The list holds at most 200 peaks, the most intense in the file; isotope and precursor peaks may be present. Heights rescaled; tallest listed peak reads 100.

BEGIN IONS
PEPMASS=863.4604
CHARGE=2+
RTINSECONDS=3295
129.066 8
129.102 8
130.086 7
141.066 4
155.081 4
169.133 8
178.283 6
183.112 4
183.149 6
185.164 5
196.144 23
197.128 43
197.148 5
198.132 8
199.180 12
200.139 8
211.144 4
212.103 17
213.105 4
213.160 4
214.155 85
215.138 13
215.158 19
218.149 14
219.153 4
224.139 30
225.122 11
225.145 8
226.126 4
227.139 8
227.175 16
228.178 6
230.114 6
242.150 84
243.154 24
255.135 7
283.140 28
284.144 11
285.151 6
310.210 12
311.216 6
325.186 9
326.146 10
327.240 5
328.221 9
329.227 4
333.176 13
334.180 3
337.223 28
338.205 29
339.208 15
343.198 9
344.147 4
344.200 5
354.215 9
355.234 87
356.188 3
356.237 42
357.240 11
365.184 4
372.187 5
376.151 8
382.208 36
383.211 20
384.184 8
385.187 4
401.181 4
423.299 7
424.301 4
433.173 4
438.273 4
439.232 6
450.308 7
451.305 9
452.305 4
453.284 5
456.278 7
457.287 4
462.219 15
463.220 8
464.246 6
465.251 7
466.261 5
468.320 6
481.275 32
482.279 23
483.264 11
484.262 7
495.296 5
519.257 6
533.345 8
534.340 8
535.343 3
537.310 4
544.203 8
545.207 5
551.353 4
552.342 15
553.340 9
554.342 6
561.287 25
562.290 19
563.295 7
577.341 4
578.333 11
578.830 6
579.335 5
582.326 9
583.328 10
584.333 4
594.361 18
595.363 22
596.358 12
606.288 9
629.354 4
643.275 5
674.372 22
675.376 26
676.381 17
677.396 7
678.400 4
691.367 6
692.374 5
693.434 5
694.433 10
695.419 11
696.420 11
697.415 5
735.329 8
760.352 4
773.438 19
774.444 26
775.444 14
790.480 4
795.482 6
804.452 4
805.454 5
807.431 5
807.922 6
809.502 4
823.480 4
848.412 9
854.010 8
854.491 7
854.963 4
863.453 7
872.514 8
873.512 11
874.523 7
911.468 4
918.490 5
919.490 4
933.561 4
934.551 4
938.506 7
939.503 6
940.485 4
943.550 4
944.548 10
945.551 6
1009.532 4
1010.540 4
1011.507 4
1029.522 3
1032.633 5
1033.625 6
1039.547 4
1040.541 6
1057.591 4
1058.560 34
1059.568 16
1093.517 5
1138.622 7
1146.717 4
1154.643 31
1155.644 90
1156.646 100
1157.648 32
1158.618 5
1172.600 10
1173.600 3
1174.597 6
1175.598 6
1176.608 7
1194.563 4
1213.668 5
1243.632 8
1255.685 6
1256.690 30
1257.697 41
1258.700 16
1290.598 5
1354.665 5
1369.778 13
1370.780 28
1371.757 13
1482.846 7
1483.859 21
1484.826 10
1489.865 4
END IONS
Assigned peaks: 218.149 (y2 +AK); 372.187 (y4 +GN(-17.03)); 519.257 (y5 +F); 606.288 (y6 +S); 735.329 (y7 +E); 848.412 (y8 +L); 1058.560 (y10 +PI); 1172.600 (y11 +N); 1243.632 (y12 +A); 242.150 (b2 +QL); 355.234 (b3 +L); 129.102 (y1-H2O); 130.086 (y1-NH3); 200.139 (y2-H2O); 1040.541 (y10-H2O); 1354.665 (y13-NH3); 224.139 (b2-H2O); 225.122 (b2-NH3); 337.223 (b3-H2O); 338.205 (b3-NH3); 466.261 (b4-NH3); 214.155 (a2); 327.240 (a3); 283.140 (internal ANP); 325.186 (internal NPI); 438.273 (internal NPIL); 215.158 (a2 M+1); 219.153 (y2 M+1); 225.145 (b2-H2O M+1); 226.126 (b2-NH3 M+1); 243.154 (b2 M+1); 284.144 (internal ANP M+1); 339.208 (b3-NH3 M+1); 356.237 (b3 M+1); 357.240 (b3 M+2); 1059.568 (y10 M+1); 1173.600 (y11 M+1)
Hits: {"QLLQANPILESFGN(-17.03)AK": "70%"}
Precursor neutral mass: 1724.906 Da

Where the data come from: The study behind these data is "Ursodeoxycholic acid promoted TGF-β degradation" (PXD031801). The sample is from Mus musculus. The protein sample was treated with trypsin for digestion. Peptides were fragmented with HCD and the spectra were recorded on Orbitrap Fusion Lumos.